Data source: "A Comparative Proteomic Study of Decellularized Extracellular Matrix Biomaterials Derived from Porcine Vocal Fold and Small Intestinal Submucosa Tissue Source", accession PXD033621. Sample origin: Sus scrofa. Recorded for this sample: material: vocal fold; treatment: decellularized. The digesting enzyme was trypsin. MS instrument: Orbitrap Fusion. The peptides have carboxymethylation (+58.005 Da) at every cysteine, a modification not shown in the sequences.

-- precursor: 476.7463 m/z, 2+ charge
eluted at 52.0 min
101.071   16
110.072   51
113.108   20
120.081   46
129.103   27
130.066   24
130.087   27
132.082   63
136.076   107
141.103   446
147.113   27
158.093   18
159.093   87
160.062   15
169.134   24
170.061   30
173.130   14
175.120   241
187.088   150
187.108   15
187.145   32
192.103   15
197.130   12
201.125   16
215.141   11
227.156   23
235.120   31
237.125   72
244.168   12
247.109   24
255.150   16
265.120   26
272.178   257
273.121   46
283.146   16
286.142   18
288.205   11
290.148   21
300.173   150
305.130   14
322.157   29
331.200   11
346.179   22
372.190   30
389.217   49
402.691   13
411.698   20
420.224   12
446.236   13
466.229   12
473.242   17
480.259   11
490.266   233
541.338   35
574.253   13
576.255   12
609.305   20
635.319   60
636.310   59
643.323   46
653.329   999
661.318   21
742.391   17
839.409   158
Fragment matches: 175.120 y1 +R; 290.148 y2 +D; 389.217 y3 +V; 490.266 y4 +T; 653.329 y5 +Y; 839.409 y6 +W; 300.173 b2 +LW; 158.093 y1-NH3; 273.121 y2-NH3; 372.190 y3-NH3; 473.242 y4-NH3; 237.125 y4-NH3++; 635.319 y5-H2O; 411.698 y6-NH3++; 272.178 a2; 173.130 int. TV-CO; 201.125 int. TV; 247.109 int. YT-H2O; 265.120 int. YT; 136.076 imm Y; 159.093 imm W
Candidates:
1. LWYTVDR - very high, 99%
Modifications: none | Calculated monoisotopic mass: 951.4814 Da | Bond coverage: 6 of 6 | Observed mass: 951.478 Da